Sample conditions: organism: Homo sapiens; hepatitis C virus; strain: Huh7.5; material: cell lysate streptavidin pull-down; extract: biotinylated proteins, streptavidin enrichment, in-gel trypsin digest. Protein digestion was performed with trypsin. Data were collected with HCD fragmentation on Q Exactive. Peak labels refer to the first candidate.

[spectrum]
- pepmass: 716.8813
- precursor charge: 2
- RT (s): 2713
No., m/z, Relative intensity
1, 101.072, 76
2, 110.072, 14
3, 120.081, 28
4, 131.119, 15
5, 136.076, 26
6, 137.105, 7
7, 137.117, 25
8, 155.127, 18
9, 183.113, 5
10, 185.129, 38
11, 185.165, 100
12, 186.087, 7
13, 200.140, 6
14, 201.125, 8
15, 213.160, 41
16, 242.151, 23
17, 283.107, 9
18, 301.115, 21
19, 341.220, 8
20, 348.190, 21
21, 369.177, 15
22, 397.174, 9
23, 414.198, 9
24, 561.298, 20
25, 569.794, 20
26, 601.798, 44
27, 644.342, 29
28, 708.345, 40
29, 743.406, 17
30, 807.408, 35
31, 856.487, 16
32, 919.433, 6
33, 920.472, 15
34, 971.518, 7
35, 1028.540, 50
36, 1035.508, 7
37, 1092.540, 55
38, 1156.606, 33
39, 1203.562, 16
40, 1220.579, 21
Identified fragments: y1 at 185.129; y2 at 348.190; y4 at 561.298; y5 at 708.345; y6 at 807.408; y7 at 920.472; y8 at 1035.508; y9 at 1092.540; y10 at 1220.579; b2 at 213.160; b3 at 341.220; y5-CH4SO at 644.342; y6-CH4SO at 743.406; y7-CH4SO at 856.487; y8-CH4SO at 971.518; y9-CH4SO at 1028.540; y10-CH4SO at 1156.606; y10-NH3 at 1203.562; y10-H2O++ at 601.798; a2 at 185.165; internal QG at 186.087; internal LQ at 242.151; internal QGD at 301.115; internal LQGD at 414.198; imm(Q) at 101.072; imm(Y) at 136.076
Sequences that fit:
1) VLQGDLVM(ox)NVYR(+10) (99%)
Formula: C56[13C]6H103N13[15N]4O19S
Monoisotopic mass: 1431.7420 Da
Explained intensity: 81%
Cleavages seen: 9 of 11
Protein: Fatty acid synthase (FASN, P49327)
Precursor neutral mass: 1431.748 Da
Residues the ladder does not order: V1-L2, N9-V10